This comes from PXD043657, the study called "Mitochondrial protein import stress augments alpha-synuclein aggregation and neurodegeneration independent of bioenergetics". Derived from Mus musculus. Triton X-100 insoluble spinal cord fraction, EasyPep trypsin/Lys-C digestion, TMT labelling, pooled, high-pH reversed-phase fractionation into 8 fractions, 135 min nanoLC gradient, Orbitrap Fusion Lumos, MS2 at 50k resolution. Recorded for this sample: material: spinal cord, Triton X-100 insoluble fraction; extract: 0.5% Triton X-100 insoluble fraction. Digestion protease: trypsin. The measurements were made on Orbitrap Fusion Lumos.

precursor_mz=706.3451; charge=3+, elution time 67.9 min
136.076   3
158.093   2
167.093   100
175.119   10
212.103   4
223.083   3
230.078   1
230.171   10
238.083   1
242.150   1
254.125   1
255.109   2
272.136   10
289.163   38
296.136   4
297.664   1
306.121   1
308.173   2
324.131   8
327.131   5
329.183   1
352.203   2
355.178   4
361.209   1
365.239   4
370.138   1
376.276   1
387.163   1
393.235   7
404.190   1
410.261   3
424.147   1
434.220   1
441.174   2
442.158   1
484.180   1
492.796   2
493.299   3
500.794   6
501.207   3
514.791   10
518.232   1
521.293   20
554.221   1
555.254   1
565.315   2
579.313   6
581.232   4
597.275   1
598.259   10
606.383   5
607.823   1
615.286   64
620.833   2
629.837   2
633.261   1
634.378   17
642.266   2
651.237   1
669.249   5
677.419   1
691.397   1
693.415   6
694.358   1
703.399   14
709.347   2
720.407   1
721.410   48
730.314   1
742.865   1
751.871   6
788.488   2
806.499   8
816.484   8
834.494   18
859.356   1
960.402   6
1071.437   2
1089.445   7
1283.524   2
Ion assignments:
175.119: y1 +R
289.163: y2 +N
404.190: y3 +D
518.232: y4 +N
615.286: y5 +P
730.314: y6 +D
859.356: y7 +E
960.402: y8 +T
1089.445: y9 +E
1283.524: y10 +H(cam)
642.266: y10++
393.235: b1 +(tmt)-Y
521.293: b2 +Q
634.378: b3 +L
721.410: b4 +S
834.494: b5 +I
514.791: b6++ +H(cam)
579.313: b7++ +E
629.837: b8++ +T
694.358: b9++ +E
751.871: b10++ +D
158.093: y1-NH3
272.136: y2-NH3
387.163: y3-NH3
501.207: y4-NH3
597.275: y5-H2O
598.259: y5-NH3
1071.437: y9-H2O
633.261: y10-H2O++
703.399: b4-H2O
816.484: b5-H2O
620.833: b8-H2O++
742.865: b10-H2O++
365.239: a1
493.299: a2
606.383: a3
693.415: a4
806.499: a5
212.103: internal PN
230.078: internal ND
242.150: internal QL
296.136: internal H(cam)E-CO
306.121: internal H(cam)E-H2O
308.173: internal IH(cam)
324.131: internal H(cam)E
327.131: internal DPN
329.183: internal QLS
441.174: internal PNDN
442.158: internal DPND
554.221: internal H(cam)ETE
136.076: immonium Y
230.171: tag ion
Proposed peptides: {"(tmt)-YQLSIH(cam)ETEDPNDNR": 0.90}
Modified residues: a TMT 6/10/11-plex tag on the N-terminus and carbamidomethylation on H6
Theoretical neutral mass: 2116.0024 Da
Error: +5.2 ppm
Bond coverage: 14 of 14
From protein: Sodium/potassium-transporting ATPase subunit alpha-3 (Atp1a3, Q6PIC6)
Observed mass: 2116.013 Da